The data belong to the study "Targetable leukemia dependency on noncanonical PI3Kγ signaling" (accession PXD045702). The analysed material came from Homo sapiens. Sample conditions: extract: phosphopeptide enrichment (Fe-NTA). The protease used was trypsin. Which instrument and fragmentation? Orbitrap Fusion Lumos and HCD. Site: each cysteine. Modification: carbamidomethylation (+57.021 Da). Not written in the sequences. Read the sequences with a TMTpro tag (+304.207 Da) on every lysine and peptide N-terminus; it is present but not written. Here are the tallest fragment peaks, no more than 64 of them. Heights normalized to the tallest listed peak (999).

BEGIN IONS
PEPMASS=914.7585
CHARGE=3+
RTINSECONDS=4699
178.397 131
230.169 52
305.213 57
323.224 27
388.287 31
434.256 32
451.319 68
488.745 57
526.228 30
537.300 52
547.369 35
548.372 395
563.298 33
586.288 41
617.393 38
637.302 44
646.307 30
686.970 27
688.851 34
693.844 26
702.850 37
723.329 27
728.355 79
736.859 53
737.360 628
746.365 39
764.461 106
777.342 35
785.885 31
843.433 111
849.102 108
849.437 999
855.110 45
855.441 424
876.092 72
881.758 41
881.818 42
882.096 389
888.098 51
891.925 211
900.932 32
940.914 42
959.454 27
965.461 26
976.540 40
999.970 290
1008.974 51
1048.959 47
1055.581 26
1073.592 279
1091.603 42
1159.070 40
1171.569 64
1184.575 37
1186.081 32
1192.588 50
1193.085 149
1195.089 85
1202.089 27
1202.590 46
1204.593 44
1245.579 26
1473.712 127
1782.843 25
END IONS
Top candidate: EECPRPMSIS(+79.97)PPDFS(+79.97)PK (confidence 0.75); EECPRPMS(+79.97)ISPPDFS(+79.97)PK (confidence 0.25)
Protein: Microtubule-associated protein 1B (MAP1B, P46821)
Protein's organism: Homo sapiens
Assignments under the best match: 305.213 (cleaved tag) | 434.256 (b1) | 451.319 (y1) | 488.745 (b5(2+)) | 537.300 (y7-H3PO4(2+)) | 548.372 (y2) | 563.298 (b2) | 586.288 (y7(2+)) | 617.393 (y3-H3PO4) | 637.302 (b8-H2O(2+)) | 646.307 (b8(2+)) | 693.844 (b9-H2O(2+)) | 702.850 (b9(2+)) | 723.329 (b3) | 737.360 (b10-H3PO4(2+)) | 764.461 (y4-H3PO4) | 777.342 (b10-H2O(2+)) | 785.885 (b11-H3PO4(2+)) | 882.096 (parent-H3PO4(3+)) | 891.925 (b13-H3PO4(2+)) | 940.914 (b13(2+)) | 959.454 (b5-NH3) | 965.461 (b14-H3PO4(2+)) | 976.540 (y6-H3PO4) | 1048.959 (b15-H3PO4(2+)) | 1073.592 (y7-H3PO4) | 1171.569 (y7) | 1473.712 (b10-H3PO4) | 1782.843 (b13-H3PO4)